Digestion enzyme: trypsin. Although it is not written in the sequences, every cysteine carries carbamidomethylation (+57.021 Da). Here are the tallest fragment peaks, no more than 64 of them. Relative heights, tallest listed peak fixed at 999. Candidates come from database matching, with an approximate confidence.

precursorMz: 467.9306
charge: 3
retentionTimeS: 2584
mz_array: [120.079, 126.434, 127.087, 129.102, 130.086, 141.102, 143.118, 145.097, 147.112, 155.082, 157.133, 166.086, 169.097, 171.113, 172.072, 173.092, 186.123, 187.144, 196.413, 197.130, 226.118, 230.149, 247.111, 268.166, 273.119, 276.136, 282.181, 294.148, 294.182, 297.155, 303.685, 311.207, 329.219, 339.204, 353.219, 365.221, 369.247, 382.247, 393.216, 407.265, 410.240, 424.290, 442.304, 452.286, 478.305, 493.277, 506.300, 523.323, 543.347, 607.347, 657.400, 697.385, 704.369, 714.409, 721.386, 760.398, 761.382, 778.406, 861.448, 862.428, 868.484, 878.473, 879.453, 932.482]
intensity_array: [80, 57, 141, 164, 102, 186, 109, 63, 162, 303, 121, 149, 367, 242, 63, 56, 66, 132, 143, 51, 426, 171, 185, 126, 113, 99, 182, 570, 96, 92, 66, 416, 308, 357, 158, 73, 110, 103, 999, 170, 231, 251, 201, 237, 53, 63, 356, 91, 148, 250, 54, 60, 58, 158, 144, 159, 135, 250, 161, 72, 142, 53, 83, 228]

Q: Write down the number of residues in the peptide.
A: A total of 14 residues.

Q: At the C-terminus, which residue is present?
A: K, that is, lysine.

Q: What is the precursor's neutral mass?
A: Using (m/z − 1.00728) × 3, the mass is 1400.770 Da.

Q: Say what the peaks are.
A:
147.112 y1 +K
294.148 y2 +M(ox)
393.216 y3 +V
506.300 y4 +I
607.347 y5 +T
721.386 y6 +N
778.406 y7 +G
879.453 y8 +T
171.113 b2 +IG
268.166 b3 +P
339.204 b4 +A
452.286 b5 +L
523.323 b6 +A
129.102 y1-H2O
130.086 y1-NH3
230.149 y2-CH4SO
276.136 y2-H2O
329.219 y3-CH4SO
442.304 y4-CH4SO
543.347 y5-CH4SO
704.369 y6-NH3
714.409 y7-CH4SO
760.398 y7-H2O
761.382 y7-NH3
861.448 y8-H2O
862.428 y8-NH3
932.482 y9-H2O
878.473 b10-H2O
143.118 a2
311.207 a4
424.290 a5
127.087 internal GP-CO
141.102 internal PA-CO
145.097 internal AT-CO
155.082 internal GP
169.097 internal PA
172.072 internal GN
173.092 internal AT
226.118 internal GPA
247.111 internal VM(ox)
273.119 internal TGN
282.181 internal PAL
353.219 internal PALA

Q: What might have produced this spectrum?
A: IGPALATGNTIVM(ox)K (confident)

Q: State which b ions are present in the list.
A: b2, b3, b4, b5 and b6.

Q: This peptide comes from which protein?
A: Aldehyde dehydrogenase (SMACR_08869, A0A8S8ZEQ2), residues 177 to 190.